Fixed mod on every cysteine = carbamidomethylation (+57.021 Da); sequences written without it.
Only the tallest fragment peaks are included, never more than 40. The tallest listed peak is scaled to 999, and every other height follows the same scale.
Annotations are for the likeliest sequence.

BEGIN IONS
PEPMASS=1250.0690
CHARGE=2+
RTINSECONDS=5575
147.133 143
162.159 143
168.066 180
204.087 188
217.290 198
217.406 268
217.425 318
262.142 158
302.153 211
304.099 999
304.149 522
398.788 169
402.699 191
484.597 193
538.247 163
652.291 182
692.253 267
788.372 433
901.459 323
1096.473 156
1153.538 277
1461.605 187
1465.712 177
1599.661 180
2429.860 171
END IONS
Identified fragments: 262.142 y2 +DK, 538.247 y4 +EF, 652.291 y5 +N, 1461.605 y12, 302.153 b3 +AVM, 788.372 b7, 901.459 b8 +I, 1153.538 b10 +HD
Candidate: AVMVSHYIHDLSSEMFNEFDK, fairly confident
Mods: none
Theoretical neutral mass: 2498.1246 Da
Precursor error: -0.5 ppm
Explained intensity: 30%
Backbone bonds with an ion: 8 of 20
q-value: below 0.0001
Observed mass: 2498.123 Da

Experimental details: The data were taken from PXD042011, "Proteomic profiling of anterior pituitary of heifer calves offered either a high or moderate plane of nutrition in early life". The sample was taken from Bos taurus. Recorded for this sample: material: anterior pituitary; time: 21 weeks of age. Protease for the digest: trypsin. Acquisition: HCD on Q Exactive HF.